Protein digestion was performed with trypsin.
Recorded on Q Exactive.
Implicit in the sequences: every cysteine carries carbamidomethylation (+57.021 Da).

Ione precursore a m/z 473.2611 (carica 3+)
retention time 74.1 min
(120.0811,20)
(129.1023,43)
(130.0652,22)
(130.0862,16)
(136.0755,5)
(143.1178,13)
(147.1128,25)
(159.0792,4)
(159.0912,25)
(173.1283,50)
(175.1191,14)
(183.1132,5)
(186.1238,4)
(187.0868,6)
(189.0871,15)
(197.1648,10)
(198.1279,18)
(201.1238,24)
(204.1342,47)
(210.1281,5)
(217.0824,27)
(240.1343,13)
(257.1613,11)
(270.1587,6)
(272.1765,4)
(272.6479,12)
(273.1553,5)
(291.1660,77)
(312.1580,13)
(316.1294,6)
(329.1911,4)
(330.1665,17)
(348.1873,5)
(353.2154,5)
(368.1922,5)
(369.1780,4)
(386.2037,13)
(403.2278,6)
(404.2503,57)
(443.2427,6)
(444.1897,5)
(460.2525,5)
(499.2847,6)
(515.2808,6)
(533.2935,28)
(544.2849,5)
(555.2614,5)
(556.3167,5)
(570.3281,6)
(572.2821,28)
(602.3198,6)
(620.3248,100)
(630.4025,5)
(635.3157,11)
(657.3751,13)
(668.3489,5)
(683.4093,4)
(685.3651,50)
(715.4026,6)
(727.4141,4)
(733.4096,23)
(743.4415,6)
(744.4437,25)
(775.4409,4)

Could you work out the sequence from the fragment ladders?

The precursor ion at m/z 473.2611 carries charge 3+, so its neutral mass is 1416.761 Da.

Reading from the C-terminal end, the y series starts at water plus a proton (19.018):
y1 147.1128: +128.0950 = K
y2 204.1342: +57.0214 = G
y3 291.1660: +87.0318 = S
y4 404.2503: +113.0843 = L/I
y5 533.2935: +129.0432 = E
y6 620.3248: +87.0313 = S
y7 733.4096: +113.0848 = L/I
Whole peptide (MH+) minus the last y ion: 684.36 = an unresolved gap

b ions: N-terminus first, starting mass one proton (1.007):
b2 257.1613: +256.1540 = possibly K + Q
b3 386.2037: +129.0424 = E
b4 572.2821: +186.0784 = W
b5 685.3651: +113.0830 = L/I

Together the steps give [256.1540]EWLLSELSGK, with each open stretch written as its mass. L = Leu or Ile.

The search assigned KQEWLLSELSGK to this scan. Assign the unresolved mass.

- KQ: calculated 256.154, observed 256.1540
Total: 1416.761 Da calculated, 1416.761 Da from the precursor.

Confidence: 0.99
Identified fragments: y6 620.3248; y3 291.1660; y4 404.2503; b5 685.3651; LS-CO internal 173.1283; y2 204.1342; y1-H2O 129.1023; y5 533.2935; b4 572.2821; SE internal 217.0824; y1 147.1128; immonium W 159.0912; LS internal 201.1238; y7 733.4096; b2-H2O 2+ 120.0811; LSE internal 330.1665; y1-NH3 130.0862; SE-CO internal 189.0871; b2-NH3 240.1343; b3 386.2037; LSE-H2O internal 312.1580; a5 657.3751; b2 257.1613; y7-H2O 715.4026; y5-H2O 515.2808; b7 2+ 443.2427; EW internal 316.1294; y6-H2O 602.3198; y3-H2O 273.1553; QEW internal 444.1897; b3-H2O 368.1922; b4-NH3 555.2614; a4 544.2849; LS-H2O internal 183.1132; y2-H2O 186.1238; b3-NH3 369.1780